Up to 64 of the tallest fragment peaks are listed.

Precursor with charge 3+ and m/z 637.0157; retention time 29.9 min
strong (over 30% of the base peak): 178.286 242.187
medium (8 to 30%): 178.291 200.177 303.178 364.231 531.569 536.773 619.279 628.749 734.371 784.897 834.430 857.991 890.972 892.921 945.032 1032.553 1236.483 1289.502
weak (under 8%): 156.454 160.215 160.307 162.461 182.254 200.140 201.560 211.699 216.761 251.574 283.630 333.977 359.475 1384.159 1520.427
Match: KLVTPGIRPQGSEAGDQR, fairly confident
Modified residues: none | Elemental formula: C80H137N27O27 | Theoretical neutral mass: 1908.0177 Da | Mass error: +3.9 ppm | From protein: Orotidine 5'-phosphate decarboxylase (pyrF, P58640) | Neutral mass: 1908.025 Da | Specificity: one end was not made by the enzyme
Fragment assignments:
303.178  y2
734.371  y14^2
784.897  y15^2
834.430  y16^2
890.972  y17^2
242.187  b2

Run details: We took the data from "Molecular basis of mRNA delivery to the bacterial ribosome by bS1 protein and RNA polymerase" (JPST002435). Origin (species): Escherichia coli. Sample conditions: fraction: peptide SEC fraction 10. enzyme=trypsin. MS/MS on Orbitrap Fusion Lumos, fragmentation by HCD.